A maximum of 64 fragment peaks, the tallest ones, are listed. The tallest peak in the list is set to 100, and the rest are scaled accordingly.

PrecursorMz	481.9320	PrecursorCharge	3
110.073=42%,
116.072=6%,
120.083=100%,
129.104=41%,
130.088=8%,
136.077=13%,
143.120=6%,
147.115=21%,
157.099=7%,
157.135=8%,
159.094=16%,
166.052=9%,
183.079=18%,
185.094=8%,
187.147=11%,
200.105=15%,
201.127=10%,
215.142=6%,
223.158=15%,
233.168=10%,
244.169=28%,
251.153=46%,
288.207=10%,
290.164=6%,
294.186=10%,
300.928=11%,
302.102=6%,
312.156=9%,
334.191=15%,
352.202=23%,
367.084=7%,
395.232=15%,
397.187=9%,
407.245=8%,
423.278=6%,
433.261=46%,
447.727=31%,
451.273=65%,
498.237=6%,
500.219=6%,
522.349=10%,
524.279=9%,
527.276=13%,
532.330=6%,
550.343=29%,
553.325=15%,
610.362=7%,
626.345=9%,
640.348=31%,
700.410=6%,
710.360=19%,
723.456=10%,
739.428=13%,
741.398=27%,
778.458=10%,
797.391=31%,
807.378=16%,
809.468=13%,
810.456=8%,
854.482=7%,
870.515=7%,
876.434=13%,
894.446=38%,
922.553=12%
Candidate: HLTVVPSWETFK
Est. probability: 99%
Formula: C69H102N16O18; Calculated mass: 1442.7558 Da; Mass error: +12.7 ppm
Fragment assignments: 147.115 y1, 294.186 y2, 395.232 y3, 524.279 y4, 710.360 y5, 797.391 y6, 894.446 y7, 447.727 y7++, 251.153 b2, 352.202 b3, 451.273 b4, 550.343 b5, 129.104 y1-H2O, 130.088 y1-NH3, 876.434 y7-H2O, 334.191 b3-H2O, 433.261 b4-H2O, 532.330 b5-H2O, 223.158 a2, 423.278 a4, 522.349 a5, 157.099 int. PS-CO, 185.094 int. PS, 187.147 int. LT-CO, 201.127 int. TV, 215.142 int. LT, 500.219 int. PSWE, 110.073 immonium H, 120.083 immonium F, 159.094 immonium W

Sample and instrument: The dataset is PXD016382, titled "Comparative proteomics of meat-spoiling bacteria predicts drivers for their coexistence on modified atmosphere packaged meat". Recorded for this sample: material: bacterial cells; medium: meat simulation medium; time: exponential growth phase. Proteolysis: trypsin. MS2 spectra: HCD, acquired on Q Exactive HF-X.